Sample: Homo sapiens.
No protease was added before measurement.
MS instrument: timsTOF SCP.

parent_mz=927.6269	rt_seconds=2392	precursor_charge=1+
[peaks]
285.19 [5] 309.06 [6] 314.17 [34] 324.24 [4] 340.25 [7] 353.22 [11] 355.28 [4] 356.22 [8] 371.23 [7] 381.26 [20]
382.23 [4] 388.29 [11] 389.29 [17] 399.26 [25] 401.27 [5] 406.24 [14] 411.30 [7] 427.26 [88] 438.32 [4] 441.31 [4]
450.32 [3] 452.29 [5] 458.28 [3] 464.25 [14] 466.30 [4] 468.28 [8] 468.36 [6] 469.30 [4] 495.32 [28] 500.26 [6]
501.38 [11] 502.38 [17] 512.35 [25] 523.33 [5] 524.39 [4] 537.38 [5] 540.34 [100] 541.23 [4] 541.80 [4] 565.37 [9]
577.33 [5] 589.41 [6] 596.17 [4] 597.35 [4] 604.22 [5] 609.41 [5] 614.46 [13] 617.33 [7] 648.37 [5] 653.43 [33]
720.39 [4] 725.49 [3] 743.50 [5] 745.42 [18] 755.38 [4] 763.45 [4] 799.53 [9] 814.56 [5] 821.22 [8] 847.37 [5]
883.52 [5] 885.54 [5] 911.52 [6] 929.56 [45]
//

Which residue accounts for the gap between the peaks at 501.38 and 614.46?
Here the gap is 113.08, a match for leucine or isoleucine (L/I) with its residue mass of 113.08.

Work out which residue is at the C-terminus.
K (lysine).

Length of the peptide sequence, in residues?
Its length is 8 residues.

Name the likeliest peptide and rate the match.
- LAEILLKK	0.99

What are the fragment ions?
b5 at 540.34; b4 at 427.26; b3 at 314.17; b6 at 653.43; a4 at 399.26; a5 at 512.35; y5 at 614.46; y4 at 501.38; y3 at 388.29; internal EIL at 356.22; internal ILLK at 468.36; y6 at 743.50; internal LLK at 355.28; internal EILL at 469.30; y6-H2O at 725.49

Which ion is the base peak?
The ion b5 accounts for m/z 540.34: the first 5 residues (LAEIL), charge 1+.

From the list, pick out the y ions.
y3, y4, y5 and y6.

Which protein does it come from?
Importin-7 (IPO7, O95373), residues 439 to 446 (shared; other genes: 1).

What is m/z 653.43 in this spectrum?
At m/z 653.43: b6, corresponding to the first 6 residues (LAEILL), charge 1+.